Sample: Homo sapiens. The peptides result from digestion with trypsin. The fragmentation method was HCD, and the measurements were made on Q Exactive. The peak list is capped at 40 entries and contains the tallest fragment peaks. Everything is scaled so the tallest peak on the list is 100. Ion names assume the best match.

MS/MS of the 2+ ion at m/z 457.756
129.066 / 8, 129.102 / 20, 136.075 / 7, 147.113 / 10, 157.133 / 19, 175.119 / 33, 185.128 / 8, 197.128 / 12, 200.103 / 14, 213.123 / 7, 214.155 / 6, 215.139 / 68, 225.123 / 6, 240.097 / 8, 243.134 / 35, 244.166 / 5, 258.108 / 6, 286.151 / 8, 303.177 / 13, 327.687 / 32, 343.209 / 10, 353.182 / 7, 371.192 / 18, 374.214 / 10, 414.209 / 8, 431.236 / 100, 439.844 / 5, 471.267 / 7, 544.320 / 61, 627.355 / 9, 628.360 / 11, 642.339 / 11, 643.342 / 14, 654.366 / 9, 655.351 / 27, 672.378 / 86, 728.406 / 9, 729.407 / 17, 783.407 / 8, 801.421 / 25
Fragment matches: y1 +R (175.119), y2 +Q (303.177), y3 +A (374.214), y4 +G (431.236), y5 +L (544.320), y6 +Q (672.378), y7 +E (801.421), b2 +LE (243.134), b3 +Q (371.192), y2-NH3 (286.151), y4-NH3 (414.209), y6-NH3 (655.351), y7-H2O (783.407), b2-H2O (225.123), b3-H2O (353.182), a2 (215.139), internal-GA (129.066), internal-AQ (200.103), internal-EQ-H2O (240.097), internal-EQ (258.108)
First choice: LEQLGAQR, 0.99
Modified residues: none | Molecular formula: C38H67N13O13 | Monoisotopic mass: 913.4981 Da | Share of listed intensity explained: 71% | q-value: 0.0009 | Source protein: NADPH--cytochrome P450 reductase (POR, P16435) | Observed mass: 913.497 Da | Residues whose order the peaks leave open: none